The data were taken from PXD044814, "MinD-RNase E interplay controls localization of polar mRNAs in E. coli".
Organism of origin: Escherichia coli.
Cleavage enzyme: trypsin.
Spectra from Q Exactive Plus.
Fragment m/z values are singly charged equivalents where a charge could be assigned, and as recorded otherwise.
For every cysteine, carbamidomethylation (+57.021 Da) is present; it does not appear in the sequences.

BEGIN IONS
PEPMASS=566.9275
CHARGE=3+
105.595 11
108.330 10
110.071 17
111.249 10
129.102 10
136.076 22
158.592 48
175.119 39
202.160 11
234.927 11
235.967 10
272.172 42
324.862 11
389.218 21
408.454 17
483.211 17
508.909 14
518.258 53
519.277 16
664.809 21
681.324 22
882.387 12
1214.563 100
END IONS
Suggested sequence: STQRNETSNYEVDR
Estimated probability: 90%
Formula: C67H107N23O29
Monoisotopic mass: 1697.7605 Da
Mass error: +0.1 ppm
Bond coverage: 5 of 13
Source protein: Flagellar M-ring protein (fliF, P25798)
Taxon: Escherichia coli
Order not fixed by the main ion series: S1-T7, S8-N9, V12-D13
Annotated peaks: y4 = 518.258, y1 = 175.119, y5 = 681.324, Imm-Y = 136.076, y3 = 389.218, y8-H2O 2+ = 483.211, y7 = 882.387